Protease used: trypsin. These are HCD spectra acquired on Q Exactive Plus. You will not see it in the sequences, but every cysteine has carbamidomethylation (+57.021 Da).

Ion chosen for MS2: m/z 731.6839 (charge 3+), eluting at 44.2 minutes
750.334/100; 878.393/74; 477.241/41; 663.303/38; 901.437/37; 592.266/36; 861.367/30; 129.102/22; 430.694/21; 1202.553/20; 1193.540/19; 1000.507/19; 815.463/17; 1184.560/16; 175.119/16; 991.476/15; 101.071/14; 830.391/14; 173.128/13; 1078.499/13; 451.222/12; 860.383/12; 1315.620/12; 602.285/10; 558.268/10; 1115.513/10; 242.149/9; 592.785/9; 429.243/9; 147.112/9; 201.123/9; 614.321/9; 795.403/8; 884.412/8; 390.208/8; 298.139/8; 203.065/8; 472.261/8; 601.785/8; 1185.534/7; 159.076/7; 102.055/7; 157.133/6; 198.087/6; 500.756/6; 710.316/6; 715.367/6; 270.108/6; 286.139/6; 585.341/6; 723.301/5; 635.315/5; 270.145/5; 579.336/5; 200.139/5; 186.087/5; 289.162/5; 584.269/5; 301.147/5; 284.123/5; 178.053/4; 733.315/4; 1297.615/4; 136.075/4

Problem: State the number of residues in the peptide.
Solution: Number of residues: 21.

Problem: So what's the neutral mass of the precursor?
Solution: Applying (m/z − 1.00728) × 3 yields 2192.030 Da.

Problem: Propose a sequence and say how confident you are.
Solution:
* KNSVGQTDAVDSLQSADSTNR (confident)

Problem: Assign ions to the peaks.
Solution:
immonium Q 101.071
internal SA 159.076
internal SL-CO 173.128
y1 175.119
internal GQ 186.087
internal SL 201.123
internal DS 203.065
internal LQ 242.149
internal DAV 286.139
y2 289.162
internal NSV 301.147
y3 390.208
b4 429.243
y8-H2O++ 430.694
b9++ 451.222
y4 477.241
b10++ 500.756
b11++ 558.268
y5 592.266
b12-H2O++ 592.785
b12++ 601.785
b12++ isotope 602.285
b6 614.321
y6 663.303
b7 715.367
y7-NH3 733.315
y7 750.334
b8 830.391
y8-H2O 860.383
y8-NH3 861.367
y8 878.393
b9-NH3 884.412
b9 901.437
y9 991.476
b10 1000.507
y10 1078.499
b11 1115.513
b12-H2O 1184.560
b12-NH3 1185.534
y11 1193.540
b12 1202.553
b13-H2O 1297.615